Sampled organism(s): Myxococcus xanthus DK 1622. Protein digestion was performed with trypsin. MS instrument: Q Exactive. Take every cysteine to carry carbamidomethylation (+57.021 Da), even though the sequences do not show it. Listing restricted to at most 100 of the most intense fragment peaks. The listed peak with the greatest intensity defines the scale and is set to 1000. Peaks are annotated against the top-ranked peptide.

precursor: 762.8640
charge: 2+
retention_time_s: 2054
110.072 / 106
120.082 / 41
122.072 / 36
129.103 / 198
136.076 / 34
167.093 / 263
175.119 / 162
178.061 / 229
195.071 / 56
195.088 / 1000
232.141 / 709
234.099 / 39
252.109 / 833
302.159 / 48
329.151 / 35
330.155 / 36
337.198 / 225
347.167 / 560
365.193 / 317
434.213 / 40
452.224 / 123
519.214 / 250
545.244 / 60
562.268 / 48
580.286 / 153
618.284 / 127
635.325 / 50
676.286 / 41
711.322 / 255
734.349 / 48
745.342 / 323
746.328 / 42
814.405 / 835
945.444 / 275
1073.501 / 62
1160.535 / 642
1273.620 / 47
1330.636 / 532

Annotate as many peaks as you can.
110.07 is immonium H; 167.09 is a2; 175.12 is y1; 195.09 is b2; 232.14 is y2; 234.10 is b3-H2O; 252.11 is b3; 337.20 is a4; 347.17 is y3; 365.19 is b4; 434.21 is b5-H2O; 452.22 is b5; 519.21 is y5; 562.27 is b6-H2O; 580.29 is b6; 618.28 is y6; 711.32 is b7; 734.35 is y14^2; 814.41 is y8; 945.44 is y9; 1073.50 is y10; 1160.54 is y11; 1273.62 is y12; 1330.64 is y13

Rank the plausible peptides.
1. GHGISQMPVVGDDGR (99%)

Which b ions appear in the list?
b2, b3, b4, b5, b6 and b7.

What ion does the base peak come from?
The peak at m/z 195.088 is b2: the first 2 residues (GH), charge 1+.

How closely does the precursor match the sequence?
With a calculated m/z of 762.8648, the error comes to -1.1 ppm.

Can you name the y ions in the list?
y1, y2, y3, y5, y6, y8, y9, y10, y11, y12, y13 and y14.